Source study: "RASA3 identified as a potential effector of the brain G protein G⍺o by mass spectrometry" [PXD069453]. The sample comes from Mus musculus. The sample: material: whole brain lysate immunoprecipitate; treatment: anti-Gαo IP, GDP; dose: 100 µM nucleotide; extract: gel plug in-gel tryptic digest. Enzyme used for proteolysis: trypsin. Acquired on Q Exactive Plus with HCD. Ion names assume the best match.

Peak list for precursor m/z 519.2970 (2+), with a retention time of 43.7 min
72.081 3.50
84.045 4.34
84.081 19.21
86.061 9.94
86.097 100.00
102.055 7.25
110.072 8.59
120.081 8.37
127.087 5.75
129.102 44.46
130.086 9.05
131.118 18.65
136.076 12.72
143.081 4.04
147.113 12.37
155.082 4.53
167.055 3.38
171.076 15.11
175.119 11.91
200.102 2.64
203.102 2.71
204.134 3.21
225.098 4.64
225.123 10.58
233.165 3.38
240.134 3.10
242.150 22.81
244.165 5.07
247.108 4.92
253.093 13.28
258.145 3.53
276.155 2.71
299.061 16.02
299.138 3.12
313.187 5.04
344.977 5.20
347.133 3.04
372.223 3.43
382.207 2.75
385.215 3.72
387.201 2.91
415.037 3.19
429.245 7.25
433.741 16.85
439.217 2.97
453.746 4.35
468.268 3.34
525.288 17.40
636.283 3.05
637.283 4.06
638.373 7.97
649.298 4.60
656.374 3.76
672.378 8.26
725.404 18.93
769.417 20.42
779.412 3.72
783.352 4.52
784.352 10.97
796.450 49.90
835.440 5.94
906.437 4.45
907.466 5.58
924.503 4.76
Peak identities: 175.119 -> y1 | 468.268 -> y4 | 525.288 -> y5 | 638.373 -> y6 | 725.404 -> y7 | 796.450 -> y8 | 924.503 -> y9 | 242.150 -> b2 | 313.187 -> b3 | 779.412 -> y8-NH3 | 907.466 -> y9-NH3 | 453.746 -> y9-H2O²⁺ | 225.123 -> b2-NH3 | 382.207 -> b4-H2O | 200.102 -> int. QA | 240.134 -> int. SLG-H2O | 258.145 -> int. SLG | 72.081 -> V immonium | 84.045 -> Q-NH3 immonium | 86.097 -> L/I immonium | 110.072 -> H immonium
Matches:
  IQASLGGHVR: 99%
Mods: none
Formula: C44H76N16O13
Calculated mass: 1036.5778 Da
Mass error: +1.6 ppm
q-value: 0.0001
Source protein: Long-chain-fatty-acid--CoA ligase 6 (Acsl6, Q91WC3)
Precursor neutral mass: 1036.579 Da